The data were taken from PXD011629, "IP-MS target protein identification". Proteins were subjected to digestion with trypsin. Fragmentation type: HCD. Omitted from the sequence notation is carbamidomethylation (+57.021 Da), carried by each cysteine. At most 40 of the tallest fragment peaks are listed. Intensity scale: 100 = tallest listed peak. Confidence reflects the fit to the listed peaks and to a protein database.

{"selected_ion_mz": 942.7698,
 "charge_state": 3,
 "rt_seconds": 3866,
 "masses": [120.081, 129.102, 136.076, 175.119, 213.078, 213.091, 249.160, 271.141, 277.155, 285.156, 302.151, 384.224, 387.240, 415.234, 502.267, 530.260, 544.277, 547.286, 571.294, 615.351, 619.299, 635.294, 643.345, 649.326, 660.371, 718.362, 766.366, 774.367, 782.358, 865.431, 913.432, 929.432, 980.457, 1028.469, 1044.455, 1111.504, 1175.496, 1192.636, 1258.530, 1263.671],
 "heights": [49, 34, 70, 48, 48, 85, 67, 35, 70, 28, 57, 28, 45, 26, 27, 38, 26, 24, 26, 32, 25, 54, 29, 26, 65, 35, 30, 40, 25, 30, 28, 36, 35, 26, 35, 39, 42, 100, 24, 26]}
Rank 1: LYVGNIPFGITEESMMDFFNAQM[Oxidation]R
Conf.: 0.80
Other contenders: LYVGNIPFGITEESMM[Oxidation]DFFNAQMR (prob. 0.10)
Observed mass: 2825.288 Da
Peaks accounted for (first sequence): 120.081 [imm. F], 136.076 [imm. Y], 175.119 [y1], 249.160 [a2], 271.141 [int. VGN], 277.155 [b2], 285.156 [int. GNI], 302.151 [int. PFG], 384.224 [int. VGNI], 415.234 [b4-H2O], 530.260 [b5-NH3], 547.286 [b5], 571.294 [y5-CH4SO], 635.294 [y5], 643.345 [b6-NH3], 660.371 [b6], 718.362 [y6-CH4SO], 782.358 [y6], 865.431 [y7-CH4SO], 929.432 [y7], 980.457 [y8-CH4SO], 1044.455 [y8], 1111.504 [y9-CH4SO], 1175.496 [y9]